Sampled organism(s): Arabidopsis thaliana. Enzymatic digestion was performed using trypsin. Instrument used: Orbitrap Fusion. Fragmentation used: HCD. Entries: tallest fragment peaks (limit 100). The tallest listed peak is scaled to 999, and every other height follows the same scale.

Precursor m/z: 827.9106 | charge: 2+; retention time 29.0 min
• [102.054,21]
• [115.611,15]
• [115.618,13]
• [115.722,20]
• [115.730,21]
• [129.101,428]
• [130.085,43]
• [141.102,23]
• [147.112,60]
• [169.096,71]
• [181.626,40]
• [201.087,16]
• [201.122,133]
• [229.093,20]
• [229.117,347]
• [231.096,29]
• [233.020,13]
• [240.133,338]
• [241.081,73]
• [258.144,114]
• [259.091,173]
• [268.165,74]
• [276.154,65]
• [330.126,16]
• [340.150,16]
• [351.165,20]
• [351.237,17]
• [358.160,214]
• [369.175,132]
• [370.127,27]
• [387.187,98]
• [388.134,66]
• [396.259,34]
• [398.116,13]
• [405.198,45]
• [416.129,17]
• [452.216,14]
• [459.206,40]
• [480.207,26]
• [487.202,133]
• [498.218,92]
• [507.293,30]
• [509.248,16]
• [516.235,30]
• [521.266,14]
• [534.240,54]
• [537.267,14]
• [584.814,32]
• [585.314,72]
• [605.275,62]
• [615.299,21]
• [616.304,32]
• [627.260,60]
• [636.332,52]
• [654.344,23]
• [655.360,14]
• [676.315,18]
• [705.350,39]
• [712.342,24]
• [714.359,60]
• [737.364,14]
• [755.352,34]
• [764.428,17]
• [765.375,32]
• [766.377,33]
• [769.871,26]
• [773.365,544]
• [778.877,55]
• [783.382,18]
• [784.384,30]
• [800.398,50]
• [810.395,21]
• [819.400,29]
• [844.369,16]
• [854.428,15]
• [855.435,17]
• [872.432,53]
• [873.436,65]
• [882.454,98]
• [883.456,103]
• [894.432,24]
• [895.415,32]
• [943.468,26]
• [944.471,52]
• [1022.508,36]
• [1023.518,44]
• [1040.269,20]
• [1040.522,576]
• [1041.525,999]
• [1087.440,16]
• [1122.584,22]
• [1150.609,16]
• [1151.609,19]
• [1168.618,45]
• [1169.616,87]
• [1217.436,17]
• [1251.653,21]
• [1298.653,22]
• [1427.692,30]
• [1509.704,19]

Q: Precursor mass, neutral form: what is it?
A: A neutral mass of 1653.807 Da follows from (m/z − 1.00728) × 2.

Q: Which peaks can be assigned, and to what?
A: y1 147.112; y2 276.154; y3 405.198; y4 534.240; y5 605.275; y6 676.315; y7 773.365; y7²⁺ 387.187; y8 872.432; y9 943.468; y10 1040.522; y11 1168.618; y11²⁺ 584.814; b2 229.117; b3 358.160; b4 487.202; b5 615.299; b6 712.342; b7 783.382; b8 882.454; y1-H2O 129.101; y1-NH3 130.085; y2-H2O 258.144; y4-H2O 516.235; y7-H2O 755.352; y8-H2O 854.428; y10-H2O 1022.508; y11-H2O 1150.609; y14-NH3²⁺ 769.871; b3-H2O 340.150; b7-H2O 765.375; a2 201.122; a4 459.206; prec-NH3²⁺ 819.400; internal PA-CO 141.102; internal PA 169.096; internal AE 201.087; internal EE-CO 231.096; internal PAA 240.133; internal EE-H2O 241.081; internal EE 259.091; internal PAV 268.165; internal AEE 330.126; internal PAAE 369.175; internal EEE 388.134; internal KPAV 396.259; internal PAAEE 498.218; internal PAVPAA 507.293; internal PAAEEE 627.260; immonium E 102.054; y8-H2O isotope 855.435; b8 isotope 883.456; y10-H2O isotope 1023.518; y11-H2O isotope 1151.609

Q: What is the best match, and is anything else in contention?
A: VEEEKPAVPAAEEEK
Confidence: almost certain

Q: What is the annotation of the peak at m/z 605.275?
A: It is y5 at m/z 605.275: the last 5 residues (AEEEK), charge 1+.